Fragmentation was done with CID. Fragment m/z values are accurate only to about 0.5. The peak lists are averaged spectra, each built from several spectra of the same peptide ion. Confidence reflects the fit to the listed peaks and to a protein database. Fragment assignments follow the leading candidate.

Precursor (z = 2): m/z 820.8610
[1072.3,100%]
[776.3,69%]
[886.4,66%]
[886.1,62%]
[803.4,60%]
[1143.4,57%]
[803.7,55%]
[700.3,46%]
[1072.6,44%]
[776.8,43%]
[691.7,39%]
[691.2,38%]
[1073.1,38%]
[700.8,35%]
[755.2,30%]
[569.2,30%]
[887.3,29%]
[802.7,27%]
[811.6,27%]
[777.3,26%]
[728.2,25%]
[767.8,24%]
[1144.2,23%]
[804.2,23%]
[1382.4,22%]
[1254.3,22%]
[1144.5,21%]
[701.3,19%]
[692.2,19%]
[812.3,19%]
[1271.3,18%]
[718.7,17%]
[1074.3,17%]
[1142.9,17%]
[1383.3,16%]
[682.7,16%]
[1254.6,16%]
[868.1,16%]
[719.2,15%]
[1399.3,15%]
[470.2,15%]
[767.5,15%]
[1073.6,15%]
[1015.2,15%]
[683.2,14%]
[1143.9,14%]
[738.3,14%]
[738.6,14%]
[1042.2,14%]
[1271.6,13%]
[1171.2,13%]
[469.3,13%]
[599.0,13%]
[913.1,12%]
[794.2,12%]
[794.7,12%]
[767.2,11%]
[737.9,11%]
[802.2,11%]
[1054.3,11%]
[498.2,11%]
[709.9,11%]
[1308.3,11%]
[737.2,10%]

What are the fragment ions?
mz,ion
599.0,y5
728.2,y6
886.4,y8
1015.2,y9
1072.3,y10
1143.4,y11
1271.3,y12
1399.3,y13
700.3,y13²⁺
498.2,b4
569.2,b5
755.2,b7
1042.2,b10
1308.3,b12
776.3,b14²⁺
1054.3,y10-H2O
737.2,b7-H2O
738.3,b7-NH3
794.2,b8-H2O
470.2,y4 or a4
887.3,y8+i

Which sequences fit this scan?
- LQQQAGEGTEEHQDA: 99%

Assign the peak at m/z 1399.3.
The signal at m/z 1399.3 corresponds to y13, namely the last 13 residues (QQAGEGTEEHQDA), charge 1+.

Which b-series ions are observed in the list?
b4, b5, b7, b10, b12 and b14.